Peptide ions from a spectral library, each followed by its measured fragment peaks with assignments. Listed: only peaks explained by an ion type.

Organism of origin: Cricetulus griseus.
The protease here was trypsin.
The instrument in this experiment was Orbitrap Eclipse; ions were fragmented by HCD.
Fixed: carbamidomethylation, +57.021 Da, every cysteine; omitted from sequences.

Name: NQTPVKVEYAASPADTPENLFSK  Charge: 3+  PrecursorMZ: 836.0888
(169.097,110)(int PA) (185.092,63)(int SP) (199.108,77)(int TP) (226.083,178)(b2-NH3) (234.145,117)(y2) (243.109,468)(b2) (284.124,139)(int PAD) (327.131,86)(b3-NH3)
(341.146,78)(int PEN) (344.157,230)(b3) (381.214,99)(y3) (385.173,138)(int PADT) (530.278,64)(b9(2+)) (540.279,76)(b5) (556.790,59)(b10-H2O(2+)) (565.798,140)(b10(2+))
(591.314,62)(y5-NH3) (600.801,137)(y11-H2O(2+)) (608.342,97)(y5) (609.805,755)(y11(2+)) (644.315,62)(y12-H2O(2+)) (653.321,177)(y12(2+)) (716.397,72)(int PVKVEY) (737.378,213)(y6)
(767.443,60)(b7) (834.437,697)(y7) (896.484,131)(b8) (935.484,252)(y8) (1032.502,132)(y9-H2O) (1050.512,386)(y9) (1059.548,70)(b9) (1121.549,266)(y10)
(1130.584,110)(b10) (1200.590,72)(y11-H2O) (1201.613,195)(b11) (1218.602,999)(y11) (1270.641,111)(b12-H2O) (1288.653,278)(b12) (1305.633,203)(y12) (1376.672,77)(y13)
Assignment confidence: 99%

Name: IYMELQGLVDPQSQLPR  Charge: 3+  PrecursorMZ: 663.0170
(171.113,60)(int GL) (175.119,209)(y1) (213.087,49)(int DP) (215.103,48)(int VD) (226.119,130)(int PQ) (249.160,186)(a2) (261.091,74)(int ME) (272.172,218)(y2)
(277.155,148)(b2) (299.172,50)(int LQG) (374.175,41)(int MEL) (385.256,122)(y3) (404.228,45)(y7-H2O(2+)) (404.721,102)(y7-NH3(2+)) (408.195,43)(b3) (413.233,672)(y7(2+))
(424.153,60)(int YME) (440.217,148)(int VDPQ) (470.746,88)(y8(2+)) (513.315,87)(y4) (537.238,124)(b4) (600.347,411)(y5) (650.327,168)(b5) (711.384,69)(y6-NH3)
(728.405,138)(y6) (778.381,67)(b6) (818.379,50)(b7-NH3) (825.458,999)(y7) (835.403,237)(b7) (922.466,43)(y8-H2O) (940.484,369)(y8) (948.488,108)(b8)
(1039.553,145)(y9) (1209.655,58)(y11)
Assignment confidence: 99%

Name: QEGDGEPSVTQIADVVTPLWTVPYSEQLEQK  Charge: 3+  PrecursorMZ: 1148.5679
(159.092,62)(Imm-W) (183.149,46)(int PL-CO) (211.144,79)(int PL) (312.192,31)(int TPL) (397.224,63)(int PLW) (470.152,39)(b5-NH3) (498.272,84)(int TPLW) (513.267,43)(int PSVTQ)
(517.299,39)(y4) (561.278,62)(y9(2+)) (597.340,40)(int PLWTV) (598.211,59)(b6-H2O) (599.198,49)(b6-NH3) (605.258,31)(int PYSEQ) (616.222,166)(b6) (626.352,56)(int PSVTQI)
(628.333,40)(y5-NH3) (645.356,33)(y5) (718.341,43)(int PYSEQL) (774.402,32)(y6) (859.445,30)(y14(2+)) (861.433,66)(y7) (881.365,44)(b9-H2O) (899.376,93)(b9)
(1000.423,31)(b10) (1024.495,41)(y8) (1103.537,31)(y9-H2O) (1104.531,43)(y9-NH3) (1110.471,34)(b11-H2O) (1121.549,999)(y9) (1128.482,71)(b11) (1220.617,151)(y10)
(1224.542,45)(b12-NH3) (1241.568,62)(b12) (1312.605,31)(b13) (1321.666,184)(y11) (1427.632,107)(b14) (1507.747,89)(y12) (1526.700,58)(b15) (1625.766,72)(b16)
(1708.802,47)(b17-H2O) (1717.882,206)(y14) (1726.817,74)(b17) (1818.927,73)(y15)
Assignment confidence: 99%

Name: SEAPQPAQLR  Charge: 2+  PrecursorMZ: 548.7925
(141.102,19)(int AP-CO) (169.097,29)(int AP) (175.119,58)(y1) (189.087,132)(a2) (198.124,69)(int PQ-CO) (217.082,453)(b2) (226.119,406)(int PQ) (270.109,16)(b3-H2O)
(288.120,129)(b3) (288.204,31)(y2) (292.680,22)(y5(2+)) (297.157,37)(int APQ) (396.723,63)(y7-NH3(2+)) (405.236,604)(y7(2+)) (416.262,16)(y3) (440.755,167)(y8(2+))
(487.299,25)(y4) (513.233,21)(b5) (567.328,18)(y5-NH3) (584.353,999)(y5) (695.385,25)(y6-NH3) (712.412,101)(y6) (809.464,537)(y7) (880.501,123)(y8)
Assignment confidence: 99%